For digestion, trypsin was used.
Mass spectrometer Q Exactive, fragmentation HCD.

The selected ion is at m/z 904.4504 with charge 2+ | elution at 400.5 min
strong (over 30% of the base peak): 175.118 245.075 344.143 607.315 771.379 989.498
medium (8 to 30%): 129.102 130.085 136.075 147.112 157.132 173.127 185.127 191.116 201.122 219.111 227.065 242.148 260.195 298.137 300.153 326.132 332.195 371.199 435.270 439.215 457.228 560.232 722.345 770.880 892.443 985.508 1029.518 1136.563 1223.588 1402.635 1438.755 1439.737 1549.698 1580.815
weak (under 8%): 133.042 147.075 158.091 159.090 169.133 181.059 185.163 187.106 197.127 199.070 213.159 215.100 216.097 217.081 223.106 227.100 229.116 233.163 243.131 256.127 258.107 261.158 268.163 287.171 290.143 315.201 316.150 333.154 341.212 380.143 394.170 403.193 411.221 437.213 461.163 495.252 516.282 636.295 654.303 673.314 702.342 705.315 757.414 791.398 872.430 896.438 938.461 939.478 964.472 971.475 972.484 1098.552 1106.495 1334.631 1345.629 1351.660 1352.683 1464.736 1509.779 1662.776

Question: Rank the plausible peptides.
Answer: EDVLQSFPGLN(+0.98)GLFDR
Reliability: 99%

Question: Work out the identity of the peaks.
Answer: 158.091 [y1-NH3], 175.118 [y1], 217.081 [a2], 227.065 [b2-H2O], 245.075 [b2], 268.163 [int PGL], 290.143 [y2], 316.150 [a3], 326.132 [b3-H2O], 344.143 [b3], 437.213 [y3], 439.215 [b4-H2O], 457.228 [b4], 495.252 [y9 2+], 607.315 [y5], 654.303 [b6-H2O], 705.315 [y6-NH3], 722.345 [y6], 892.443 [y8], 971.475 [y9-H2O], 972.484 [y9-NH3], 989.498 [y9], 1136.563 [y10], 1223.588 [y11], 1334.631 [y12-NH3], 1351.660 [y12], 1464.736 [y13]